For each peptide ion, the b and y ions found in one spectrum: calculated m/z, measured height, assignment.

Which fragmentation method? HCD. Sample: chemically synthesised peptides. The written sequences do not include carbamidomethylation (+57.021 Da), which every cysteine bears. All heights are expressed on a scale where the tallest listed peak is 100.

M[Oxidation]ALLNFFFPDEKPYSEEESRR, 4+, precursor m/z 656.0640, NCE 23
175.119=3 y1
219.080=26 b2
332.164=38 b3
427.546=2 y10 3+
445.248=7 b4
470.560=8 y11 3+
541.253=49 y13 3+
559.291=6 b5
576.768=6 y9 2+
590.276=21 y14 3+
639.299=16 y15 3+
640.815=49 y10 2+
688.322=24 y16 3+
705.336=4 y11 2+
706.359=19 b6
726.336=48 y17 3+
762.850=5 y12 2+
764.031=76 y18 3+
801.725=48 y19 3+
811.376=100 y13 2+
825.404=11 y20 3+
853.428=16 b7
884.910=24 y14 2+
958.445=10 y15 2+
1000.496=4 b8
1031.979=3 y16 2+

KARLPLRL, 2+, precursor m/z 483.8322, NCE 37
132.102=57 y1
283.692=15 b5 2+
340.234=15 b6 2+
356.240=20 b3
418.285=24 b7 2+
419.785=18 y7 2+
469.325=17 b4
498.340=100 y4
611.424=45 y5
679.461=42 b6

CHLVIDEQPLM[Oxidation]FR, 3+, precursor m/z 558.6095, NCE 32
175.119=21 y1
291.657=1 y4 2+
298.097=28 b2
322.187=11 y2
340.183=36 y5 2+
369.684=5 b6 2+
411.181=44 b3
434.205=3 b7 2+
469.223=12 y3
510.249=55 b4
546.761=1 b9 2+
582.307=14 y4
623.333=23 b5
679.360=100 y5
738.360=36 b6
807.418=2 y6
867.403=16 b7
995.461=5 b8

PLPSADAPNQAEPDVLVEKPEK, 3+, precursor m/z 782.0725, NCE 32
147.113=15 y1
187.108=5 y3 2+
211.144=58 b2
276.155=6 y2
308.197=3 b3
365.211=4 y6 2+
373.208=82 y3
421.753=4 y7 2+
466.266=6 b5
471.287=6 y8 2+
501.303=43 y4
577.327=56 y10 2+
581.293=20 b6
630.346=35 y5
652.330=44 b7
729.414=38 y6
749.383=5 b8
842.498=30 y7
846.944=16 y15 2+
863.426=9 b9
882.462=13 y16 2+
941.567=16 y8
991.484=8 b10
1019.010=6 y19 2+
1056.594=12 y9
1062.521=5 b11
1067.537=19 y20 2+
1153.646=100 y10
1191.564=8 b12
1282.689=18 y11
1353.726=13 y12
1692.880=9 y15